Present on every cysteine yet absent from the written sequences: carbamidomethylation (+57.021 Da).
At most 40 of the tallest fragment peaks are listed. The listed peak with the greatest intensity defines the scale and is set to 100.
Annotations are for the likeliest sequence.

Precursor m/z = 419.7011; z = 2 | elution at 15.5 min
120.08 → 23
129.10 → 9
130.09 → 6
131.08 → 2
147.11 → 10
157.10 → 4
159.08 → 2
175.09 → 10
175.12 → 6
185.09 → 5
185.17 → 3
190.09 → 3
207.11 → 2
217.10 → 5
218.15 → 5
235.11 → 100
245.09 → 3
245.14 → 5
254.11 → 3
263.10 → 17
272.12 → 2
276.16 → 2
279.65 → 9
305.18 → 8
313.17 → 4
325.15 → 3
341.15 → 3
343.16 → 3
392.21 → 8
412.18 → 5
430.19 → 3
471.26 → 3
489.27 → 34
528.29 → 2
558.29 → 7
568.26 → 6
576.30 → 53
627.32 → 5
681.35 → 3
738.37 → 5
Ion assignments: 235.11 a2 | 576.30 y6 | 489.27 y5 | 120.08 imm. F | 263.10 b2 | 147.11 y1 | 129.10 y1-18 | 279.65 y6-18^2 | 305.18 y3 | 392.21 y4 | 558.29 y6-18 | 130.09 y1-17 | 245.14 y5^2 | 185.09 int. SP | 218.15 y2 | 157.10 int. SP-28 | 254.11 int. SPS-18 | 245.09 b2-18 | 471.26 y5-18 | 343.16 int. PSSA | 272.12 int. SPS | 159.08 int. SA | 131.08 int. SA-28
Match: DFSPSSAK
Est. probability: 0.99
Alternatives: none
Modifications: none
Error: +1.0 ppm
Species: Homo sapiens
Precursor neutral mass: 837.388 Da

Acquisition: The sample was prepared from Homo sapiens. The study characterises the protein content of stress granules in a neural human cell model carrying wild-type FUS or the ALS-linked FUS P525L mutant. Stress granules induced by arsenite were immunoprecipitated through GFP-tagged G3BP1, with beads-only controls, in triplicate. Conditions of this sample: material: stress granule immunoprecipitate; genotype: FUS P525L; treatment: anti-GFP pull-down (GFP-G3BP1); stress: sodium arsenite 0.5 mM. Digestion was done with trypsin. Spectra from Orbitrap Exploris 480, fragmentation method HCD.